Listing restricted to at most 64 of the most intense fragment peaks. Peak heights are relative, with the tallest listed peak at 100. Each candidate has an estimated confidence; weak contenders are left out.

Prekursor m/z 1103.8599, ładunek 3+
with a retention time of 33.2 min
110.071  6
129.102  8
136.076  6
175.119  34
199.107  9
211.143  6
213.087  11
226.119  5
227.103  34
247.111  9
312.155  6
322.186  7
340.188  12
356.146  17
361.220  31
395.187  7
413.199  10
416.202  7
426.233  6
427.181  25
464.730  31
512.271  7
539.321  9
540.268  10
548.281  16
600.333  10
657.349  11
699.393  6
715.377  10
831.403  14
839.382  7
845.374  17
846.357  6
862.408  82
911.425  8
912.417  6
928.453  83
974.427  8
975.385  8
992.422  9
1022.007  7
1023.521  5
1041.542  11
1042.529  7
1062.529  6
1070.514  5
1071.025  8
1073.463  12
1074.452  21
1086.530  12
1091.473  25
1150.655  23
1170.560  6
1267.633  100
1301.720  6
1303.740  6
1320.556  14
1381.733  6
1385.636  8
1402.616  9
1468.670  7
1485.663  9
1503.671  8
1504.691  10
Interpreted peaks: 110.071 imm(H) | 175.119 y1 | 199.107 int(TP) | 211.143 int(LP) | 213.087 int(PD) | 226.119 y3^2+ | 227.103 int(PE) | 312.155 int(VPD) | 322.186 y2 | 340.188 int(LPE) | 356.146 int(PEE) | 416.202 y7^2+ | 427.181 int(PEEA) | 464.730 y8^2+ | 512.271 y9-H2O^2+ | 540.268 int(PEEAL) | 548.281 y4 | 831.403 y7 | 911.425 y8-NH3 | 928.453 y8 | 975.385 b9-NH3 | 992.422 b9 | 1023.521 y9-H2O | 1041.542 y9 | 1070.514 b20^2+ | 1071.025 b20^2+ iso1 | 1073.463 b10-H2O | 1074.452 b10-NH3 | 1091.473 b10 | 1170.560 y10 | 1267.633 y11 | 1385.636 y26-NH3^2+ | 1402.616 b13 | 1485.663 b14-H2O | 1503.671 b14
Suggested sequence: QHEQGPGEEVPDVTPEEALPELPPGEPEFR
ID confidence: 90%
Alternatives: none in contention
Modifications: none
Chemical formula: C145H217N37O52
Theoretical neutral mass: 3308.5473 Da
Precursor mass error: +3.2 ppm
Intensity explained: 63%
Backbone bonds with an ion: 13 of 29
Organism: Homo sapiens
Observed mass: 3308.558 Da

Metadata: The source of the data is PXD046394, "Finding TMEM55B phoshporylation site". The sample is from Homo sapiens. Experimental condition: strain: U2OS; material: cells; genotype: TMEM55B wild type-GFP expression (adenovirus); extract: GFP pull-down, gel band, chymotrypsin digest. Data were collected with HCD fragmentation on Orbitrap Fusion Lumos.